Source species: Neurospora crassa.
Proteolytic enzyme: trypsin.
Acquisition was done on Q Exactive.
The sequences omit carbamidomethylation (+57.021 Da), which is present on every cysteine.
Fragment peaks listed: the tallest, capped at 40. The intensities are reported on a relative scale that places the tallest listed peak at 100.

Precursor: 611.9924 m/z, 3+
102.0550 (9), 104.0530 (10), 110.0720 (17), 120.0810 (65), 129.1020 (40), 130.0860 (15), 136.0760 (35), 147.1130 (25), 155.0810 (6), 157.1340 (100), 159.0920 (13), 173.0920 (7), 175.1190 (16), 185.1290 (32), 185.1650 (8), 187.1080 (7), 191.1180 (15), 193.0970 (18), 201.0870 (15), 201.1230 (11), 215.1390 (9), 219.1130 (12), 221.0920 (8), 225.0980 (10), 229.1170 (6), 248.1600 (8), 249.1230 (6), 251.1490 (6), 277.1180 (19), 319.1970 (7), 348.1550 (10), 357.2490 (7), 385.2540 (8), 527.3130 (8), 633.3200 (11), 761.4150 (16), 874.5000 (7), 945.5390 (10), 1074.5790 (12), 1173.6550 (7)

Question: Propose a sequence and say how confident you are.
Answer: AIEAFEVEAIKNAEATK (very high)

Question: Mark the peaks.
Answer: 102.0550 is imm E, 120.0810 is imm F, 129.1020 is y1-H2O+, 130.0860 is y1-NH3+, 147.1130 is y1+, 155.0810 is internal AT-H2O, 157.1340 is a2+, 173.0920 is internal AT, 185.1290 is b2+, 191.1180 is internal AF-CO, 201.0870 is internal EA, 201.1230 is internal EV-CO, 219.1130 is internal AF, 229.1170 is internal EV, 248.1600 is y2+, 249.1230 is internal FE-CO, 277.1180 is internal FE, 319.1970 is y3+, 348.1550 is internal EAF, 633.3200 is y6+, 761.4150 is y7+, 874.5000 is y8+, 945.5390 is y9+, 1074.5790 is y10+, 1173.6550 is y11+

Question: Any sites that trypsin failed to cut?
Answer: The chain stayed uncut after K11, which makes 1.

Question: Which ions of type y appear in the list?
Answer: y1, y2, y3, y6, y7, y8, y9, y10 and y11.

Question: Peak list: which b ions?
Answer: b2.

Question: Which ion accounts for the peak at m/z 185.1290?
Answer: The peak at m/z 185.1290 comes from b2+, that is, the first 2 residues (AI), charge 1+.